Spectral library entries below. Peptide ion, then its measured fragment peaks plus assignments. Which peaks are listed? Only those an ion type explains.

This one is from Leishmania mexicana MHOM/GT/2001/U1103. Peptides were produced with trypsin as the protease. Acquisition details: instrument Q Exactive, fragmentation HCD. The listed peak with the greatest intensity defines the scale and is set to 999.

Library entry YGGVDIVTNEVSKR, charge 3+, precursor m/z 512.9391
mz:183.113 ab:66 <int. VT-18>
mz:185.164 ab:110 <int. IV-28>
mz:187.108 ab:13 <int. VS>
mz:193.097 ab:90 <a2>
mz:201.123 ab:320 <int. VT>
mz:213.159 ab:56 <int. IV>
mz:214.118 ab:102 <int. GGV>
mz:215.102 ab:111 <int. VD>
mz:216.098 ab:39 <int. TN>
mz:216.134 ab:63 <int. SK>
mz:221.092 ab:243 <b2>
mz:229.117 ab:108 <int. DI>
mz:244.094 ab:18 <int. NE>
mz:272.124 ab:209 <int. GVD>
mz:278.113 ab:161 <b3>
mz:303.213 ab:26 <y2>
mz:328.187 ab:29 <int. VDI>
mz:329.146 ab:287 <int. GGVD>
mz:343.159 ab:28 <int. NEV>
mz:345.139 ab:38 <int. TNE>
mz:373.218 ab:34 <y3-17>
mz:385.209 ab:22 <int. GVDI>
mz:390.247 ab:228 <y3>
mz:444.211 ab:21 <int. VTNE>
mz:474.196 ab:22 <b5-18>
mz:489.315 ab:284 <y4>
mz:492.207 ab:74 <b5>
mz:577.293 ab:26 <a6>
mz:580.810 ab:23 <y10(2+)>
mz:600.344 ab:28 <y5-18>
mz:605.287 ab:21 <b6>
mz:618.357 ab:138 <y5>
mz:715.380 ab:119 <y6-17>
mz:732.398 ab:438 <y6>
mz:815.429 ab:23 <y7-18>
mz:816.415 ab:132 <y7-17>
mz:833.447 ab:999 <y7>
mz:914.500 ab:59 <y8-18>
mz:915.492 ab:139 <y8-17>
mz:932.514 ab:659 <y8>
mz:1045.602 ab:109 <y9>
mz:1160.628 ab:203 <y10>
Est. probability: 0.99